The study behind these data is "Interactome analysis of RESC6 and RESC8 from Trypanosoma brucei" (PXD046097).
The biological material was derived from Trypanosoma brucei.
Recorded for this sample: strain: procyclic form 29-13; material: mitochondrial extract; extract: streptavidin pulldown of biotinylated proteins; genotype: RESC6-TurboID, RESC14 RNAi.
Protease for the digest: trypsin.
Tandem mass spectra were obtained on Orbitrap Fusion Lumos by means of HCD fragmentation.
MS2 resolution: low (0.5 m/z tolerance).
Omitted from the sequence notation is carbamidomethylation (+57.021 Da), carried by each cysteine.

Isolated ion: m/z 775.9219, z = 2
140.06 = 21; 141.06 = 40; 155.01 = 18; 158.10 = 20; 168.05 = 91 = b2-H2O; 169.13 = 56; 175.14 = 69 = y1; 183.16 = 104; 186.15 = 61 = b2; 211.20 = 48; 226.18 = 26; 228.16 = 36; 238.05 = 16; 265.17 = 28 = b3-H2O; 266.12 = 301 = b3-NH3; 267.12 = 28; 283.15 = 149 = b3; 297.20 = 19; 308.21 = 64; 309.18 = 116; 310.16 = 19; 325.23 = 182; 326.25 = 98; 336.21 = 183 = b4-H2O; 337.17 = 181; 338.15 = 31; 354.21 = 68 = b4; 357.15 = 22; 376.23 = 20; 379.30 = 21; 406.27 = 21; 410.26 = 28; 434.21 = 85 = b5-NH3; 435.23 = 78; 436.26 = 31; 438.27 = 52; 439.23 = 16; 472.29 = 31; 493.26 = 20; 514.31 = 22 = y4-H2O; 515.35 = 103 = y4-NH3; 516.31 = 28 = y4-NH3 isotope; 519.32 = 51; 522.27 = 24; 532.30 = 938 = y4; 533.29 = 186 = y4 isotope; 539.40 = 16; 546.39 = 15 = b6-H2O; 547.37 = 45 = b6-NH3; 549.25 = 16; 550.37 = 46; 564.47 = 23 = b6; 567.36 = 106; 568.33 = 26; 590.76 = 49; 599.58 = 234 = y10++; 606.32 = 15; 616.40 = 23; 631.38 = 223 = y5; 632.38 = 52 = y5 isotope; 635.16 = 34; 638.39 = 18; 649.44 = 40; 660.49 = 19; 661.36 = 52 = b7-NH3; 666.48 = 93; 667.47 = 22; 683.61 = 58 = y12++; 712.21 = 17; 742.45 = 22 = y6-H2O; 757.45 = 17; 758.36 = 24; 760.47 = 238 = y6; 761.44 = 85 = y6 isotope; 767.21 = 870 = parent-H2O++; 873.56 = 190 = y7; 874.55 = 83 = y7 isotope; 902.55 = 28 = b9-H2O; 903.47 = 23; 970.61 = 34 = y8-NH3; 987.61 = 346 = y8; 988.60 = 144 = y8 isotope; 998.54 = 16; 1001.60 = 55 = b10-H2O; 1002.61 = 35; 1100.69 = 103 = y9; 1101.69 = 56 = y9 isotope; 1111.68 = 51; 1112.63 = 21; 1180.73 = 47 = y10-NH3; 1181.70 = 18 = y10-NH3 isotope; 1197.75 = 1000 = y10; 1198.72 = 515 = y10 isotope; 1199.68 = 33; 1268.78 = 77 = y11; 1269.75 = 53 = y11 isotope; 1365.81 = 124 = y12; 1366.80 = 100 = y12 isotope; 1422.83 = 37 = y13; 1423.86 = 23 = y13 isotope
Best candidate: QGPAPLNLEVPPYR (confidence 0.99)
Mods: none
Chemical formula: C71H111N19O20
Theoretical neutral mass: 1549.8253 Da
Precursor mass error: +2.6 ppm
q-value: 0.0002
Source protein: Reiske iron-sulfur protein, mitochondrial (Tb09.211.4700, Q38D40)
Order taken from the database: P11-Y13